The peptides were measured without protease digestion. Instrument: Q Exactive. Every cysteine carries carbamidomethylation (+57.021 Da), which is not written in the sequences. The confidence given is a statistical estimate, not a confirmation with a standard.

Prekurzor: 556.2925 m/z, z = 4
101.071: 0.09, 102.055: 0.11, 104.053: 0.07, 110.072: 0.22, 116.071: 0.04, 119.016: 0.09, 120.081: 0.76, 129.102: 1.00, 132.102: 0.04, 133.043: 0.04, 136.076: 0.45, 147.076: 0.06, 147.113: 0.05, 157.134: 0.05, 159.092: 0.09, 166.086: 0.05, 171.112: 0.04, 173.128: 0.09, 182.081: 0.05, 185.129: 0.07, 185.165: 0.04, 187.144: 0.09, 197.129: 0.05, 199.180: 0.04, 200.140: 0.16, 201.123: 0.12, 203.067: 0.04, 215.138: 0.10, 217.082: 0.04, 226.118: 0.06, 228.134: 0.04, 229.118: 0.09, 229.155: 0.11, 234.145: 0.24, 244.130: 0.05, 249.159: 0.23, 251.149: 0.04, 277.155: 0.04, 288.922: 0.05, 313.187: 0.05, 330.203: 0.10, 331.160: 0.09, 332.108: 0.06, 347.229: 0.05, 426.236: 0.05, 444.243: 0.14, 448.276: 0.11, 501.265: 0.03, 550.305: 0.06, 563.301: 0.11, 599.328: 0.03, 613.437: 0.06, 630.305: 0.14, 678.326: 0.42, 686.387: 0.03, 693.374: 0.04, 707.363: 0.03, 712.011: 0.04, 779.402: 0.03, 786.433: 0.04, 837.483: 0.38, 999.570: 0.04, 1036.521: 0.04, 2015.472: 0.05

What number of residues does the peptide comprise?
21 residues in total.

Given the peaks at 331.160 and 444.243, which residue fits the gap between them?
The gap is 113.083, which matches leucine or isoleucine (L/I), residue mass 113.084.

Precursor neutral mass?
With 1.00728 as the proton mass, (m/z − 1.00728) × 4 = 2221.141 Da.

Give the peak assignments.
y1+: 147.113
y2+: 234.145
y3+: 347.229
y4+: 448.276
y5+: 563.301
y6+: 678.326
y10+: 1036.521
b2+: 203.067
b3+: 331.160
b3++: 166.086
b4+: 444.243
b5+: 501.265
b6+: 630.305
y1-H2O+: 129.102
y3-NH3+: 330.203
b4-H2O+: 426.236
b14-H2O++: 707.363
internal DDT: 332.108
immonium E: 102.055

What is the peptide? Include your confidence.
SDKLGELSDKIGSTIDDTISK - 0.99

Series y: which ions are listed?
y1, y2, y3, y4, y5, y6 and y10.

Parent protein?
Clathrin interactor 1 (Clint1, Q99KN9), residues 206 to 226.

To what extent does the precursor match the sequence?
The theoretical m/z is 556.2904, which gives an error of +3.8 ppm.

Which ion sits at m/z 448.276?
mz=448.276; ion=y4+; description=the last 4 residues (TISK), charge 1+